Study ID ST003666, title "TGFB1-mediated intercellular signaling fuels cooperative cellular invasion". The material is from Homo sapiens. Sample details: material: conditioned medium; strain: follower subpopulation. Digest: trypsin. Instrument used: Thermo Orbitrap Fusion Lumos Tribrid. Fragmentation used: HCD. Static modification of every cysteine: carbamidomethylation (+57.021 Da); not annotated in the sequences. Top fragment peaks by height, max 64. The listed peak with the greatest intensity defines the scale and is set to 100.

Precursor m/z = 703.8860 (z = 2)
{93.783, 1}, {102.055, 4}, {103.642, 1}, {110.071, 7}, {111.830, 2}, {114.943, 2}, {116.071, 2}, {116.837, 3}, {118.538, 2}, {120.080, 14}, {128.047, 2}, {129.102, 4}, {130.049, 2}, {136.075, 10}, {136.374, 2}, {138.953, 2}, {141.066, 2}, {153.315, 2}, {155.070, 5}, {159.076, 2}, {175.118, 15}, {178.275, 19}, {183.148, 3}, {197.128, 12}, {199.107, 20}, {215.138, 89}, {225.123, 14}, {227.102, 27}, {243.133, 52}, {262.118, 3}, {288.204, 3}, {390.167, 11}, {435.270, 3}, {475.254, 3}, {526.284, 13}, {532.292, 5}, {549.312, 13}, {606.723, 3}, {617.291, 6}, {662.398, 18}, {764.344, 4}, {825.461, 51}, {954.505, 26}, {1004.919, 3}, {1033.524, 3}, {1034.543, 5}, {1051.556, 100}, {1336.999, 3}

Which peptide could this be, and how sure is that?
ELIPEYLNFIR
P(correct): 99%
Other contenders: n/a

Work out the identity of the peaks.
y1 (175.12) | y2 (288.20) | y3 (435.27) | y4 (549.31) | y5 (662.40) | y6 (825.46) | y7 (954.51) | y8 (1051.56) | y8²⁺ (526.28) | b2 (243.13) | y4-NH3 (532.29) | b2-H2O (225.12) | a1 (102.06) | a2 (215.14) | internal PE-CO (199.11) | internal PE (227.10) | internal NF (262.12) | internal PEY (390.17) | internal PEYLN (617.29) | F immonium (120.08) | Y immonium (136.08)

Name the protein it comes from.
Putative heat shock protein HSP 90-alpha A4 (HSP90AA4P, Q58FG1), residues 180 to 190; it is shared, with other genes numbering 2.

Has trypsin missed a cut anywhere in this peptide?
None present.

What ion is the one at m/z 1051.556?
For m/z 1051.556, the assignment is y8: the last 8 residues (PEYLNFIR), charge 1+.